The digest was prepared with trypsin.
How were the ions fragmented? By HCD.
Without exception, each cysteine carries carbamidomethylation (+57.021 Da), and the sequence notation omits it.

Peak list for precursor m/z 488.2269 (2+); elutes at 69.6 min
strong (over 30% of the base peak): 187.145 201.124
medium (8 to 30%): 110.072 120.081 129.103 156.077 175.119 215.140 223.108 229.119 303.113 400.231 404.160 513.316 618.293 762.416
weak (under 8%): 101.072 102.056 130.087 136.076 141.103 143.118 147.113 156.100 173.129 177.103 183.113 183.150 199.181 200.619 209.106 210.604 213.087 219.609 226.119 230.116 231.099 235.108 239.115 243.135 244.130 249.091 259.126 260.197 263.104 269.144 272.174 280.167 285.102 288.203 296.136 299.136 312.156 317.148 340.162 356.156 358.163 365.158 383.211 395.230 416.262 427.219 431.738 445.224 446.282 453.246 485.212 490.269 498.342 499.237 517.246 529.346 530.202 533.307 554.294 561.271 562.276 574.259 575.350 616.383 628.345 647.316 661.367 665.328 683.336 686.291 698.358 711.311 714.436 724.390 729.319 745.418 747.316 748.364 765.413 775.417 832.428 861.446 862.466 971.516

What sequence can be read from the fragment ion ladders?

The precursor ion (m/z 488.2269, charge 2+) has a neutral mass of 974.439 Da.

Reading from the C-terminal end, the y series starts at water plus a proton (19.018):
y1 156.077: +137.059 = H
y2 303.113: +147.036 = M(+15.99)
y3 404.160: +101.047 = T
y4 517.246: +113.086 = L/I
y5 618.293: +101.047 = T
Interval from the last y ion to the full peptide (MH+): 357.15 = a gap (residues unknown)

The b-ion series, read from the N-terminus, with a start of 1.007 (one proton):
b2 229.119: +228.112 = maybe D + L/I, or E + V, or M + P; order not shown
b3 358.163: +129.044 = E

The steps fix (228.112 Da)ETLTM(+15.99)H, where a mass stands for residues that they leave open. Read L as L or I.

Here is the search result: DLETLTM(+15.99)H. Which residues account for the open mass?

228.112 Da is DL, whose residues add up to 228.111.
The peptide's calculated mass is 974.438 Da.

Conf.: very strong, 99%
Annotation: 102.056 immonium E, 110.072 immonium H, 156.077 y1, 201.124 a2, 229.119 b2, 239.115 y2-CH4SO, 259.126 y4^2, 285.102 y2-H2O, 303.113 y2, 340.162 y3-CH4SO, 358.163 b3, 404.160 y3, 453.246 y4-CH4SO, 499.237 y4-H2O, 517.246 y4, 554.294 y5-CH4SO, 618.293 y5, 683.336 y6-CH4SO, 729.319 y6-H2O